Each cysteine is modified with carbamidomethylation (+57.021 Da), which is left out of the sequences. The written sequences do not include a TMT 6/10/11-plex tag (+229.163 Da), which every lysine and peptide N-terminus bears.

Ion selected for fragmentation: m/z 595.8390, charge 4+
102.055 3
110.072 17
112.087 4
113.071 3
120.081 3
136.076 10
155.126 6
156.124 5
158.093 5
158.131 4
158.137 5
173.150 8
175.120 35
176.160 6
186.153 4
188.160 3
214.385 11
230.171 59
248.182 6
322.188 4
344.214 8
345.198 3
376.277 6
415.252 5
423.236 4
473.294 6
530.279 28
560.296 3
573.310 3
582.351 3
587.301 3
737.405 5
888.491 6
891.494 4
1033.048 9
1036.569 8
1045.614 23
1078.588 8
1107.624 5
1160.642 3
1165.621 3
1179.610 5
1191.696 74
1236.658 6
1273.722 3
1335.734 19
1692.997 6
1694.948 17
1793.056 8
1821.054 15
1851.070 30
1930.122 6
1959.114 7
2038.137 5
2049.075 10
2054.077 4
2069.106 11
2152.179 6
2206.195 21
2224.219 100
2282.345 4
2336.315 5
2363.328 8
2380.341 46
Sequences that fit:
1) NADGYKLDKQHTFR: high
Mods: only the fixed ones; Formula: C98[13C]12H173N26[15N]3O29; Precursor error: +0.1 ppm; Matched intensity: 45%; Bonds covered: 12 of 13; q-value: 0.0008
Peak labels:
110.072 Imm-H
112.087 Imm-R-NH3
120.081 Imm-F
136.076 Imm-Y
158.093 y1-NH3
175.120 y1
230.171 intact tag
322.188 y2
344.214 b1
415.252 b2
423.236 y3
530.279 b3
560.296 y4
587.301 b4
1045.614 y6
1107.624 b6
1160.642 y7
1273.722 y8
1335.734 b8
1692.997 b9
1793.056 a10
1821.054 b10
1851.070 y11
2380.341 parent

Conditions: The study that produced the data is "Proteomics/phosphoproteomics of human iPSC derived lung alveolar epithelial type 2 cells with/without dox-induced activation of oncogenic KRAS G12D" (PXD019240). Sample origin: Homo sapiens. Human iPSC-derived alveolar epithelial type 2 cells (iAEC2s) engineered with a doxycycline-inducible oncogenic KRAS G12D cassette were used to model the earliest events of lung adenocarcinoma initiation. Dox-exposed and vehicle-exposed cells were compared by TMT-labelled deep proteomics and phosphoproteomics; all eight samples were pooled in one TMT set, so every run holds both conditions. Conditions of this sample: strain: iPSC line with NKX2-1 GFP and SFTPC tdTomato reporters; material: iPSC-derived alveolar epithelial type 2 cells; genotype: doxycycline-inducible KRAS G12D in AAVS1; extract: whole proteome; tmt mix: doxycycline vs vehicle. For digestion, trypsin was used. MS used: Q Exactive HF-X. Charge deconvolution was applied to those fragments whose charge was readable.